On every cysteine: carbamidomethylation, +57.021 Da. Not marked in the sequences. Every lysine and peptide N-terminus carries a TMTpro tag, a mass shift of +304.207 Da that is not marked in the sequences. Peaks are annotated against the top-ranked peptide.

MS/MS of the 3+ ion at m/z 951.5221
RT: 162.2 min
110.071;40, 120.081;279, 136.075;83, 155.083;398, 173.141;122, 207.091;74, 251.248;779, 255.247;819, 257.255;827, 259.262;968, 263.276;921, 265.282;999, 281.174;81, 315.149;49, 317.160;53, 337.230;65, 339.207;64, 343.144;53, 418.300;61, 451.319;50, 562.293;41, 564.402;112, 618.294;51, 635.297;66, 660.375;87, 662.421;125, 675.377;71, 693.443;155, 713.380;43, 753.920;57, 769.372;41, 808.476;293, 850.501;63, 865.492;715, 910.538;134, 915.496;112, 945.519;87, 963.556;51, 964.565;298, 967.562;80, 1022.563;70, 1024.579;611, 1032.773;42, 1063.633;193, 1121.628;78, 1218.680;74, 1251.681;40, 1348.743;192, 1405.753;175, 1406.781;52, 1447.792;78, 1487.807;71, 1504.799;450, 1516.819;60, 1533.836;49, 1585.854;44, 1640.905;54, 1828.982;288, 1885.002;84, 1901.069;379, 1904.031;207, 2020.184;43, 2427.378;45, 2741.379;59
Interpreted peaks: 120.08 = imm. F, 343.14 = int. GPGM, 418.30 = b1, 451.32 = y1, 564.40 = y2, 662.42 = b3, 693.44 = y3, 808.48 = y4, 865.49 = y5, 910.54 = b5, 945.52 = prec-H2O+++, 964.57 = y6, 967.56 = b6, 1024.58 = b7, 1063.63 = y7, 1121.63 = b8, 1218.68 = b9, 1251.68 = y9, 1348.74 = y10, 1405.75 = y11, 1447.79 = b11, 1487.81 = b12-NH3, 1504.80 = b12, 1516.82 = y12-NH3, 1533.84 = y12, 1640.91 = b14-H2O, 1828.98 = y15
Proposed peptide: IMLFTGGPPTQGPGMVVGDELK
How sure: 99%
Modifications: only the fixed ones; Calculated mass: 2851.5473 Da; Intensity explained: 38%; Cleavages seen: 18 of 21; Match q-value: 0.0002; Observed mass: 2851.544 Da

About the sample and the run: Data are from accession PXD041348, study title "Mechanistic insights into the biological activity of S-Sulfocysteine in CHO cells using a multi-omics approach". The sample was taken from Cricetulus griseus. Enzymatic digestion was performed using trypsin. Source instrument: timsTOF Pro.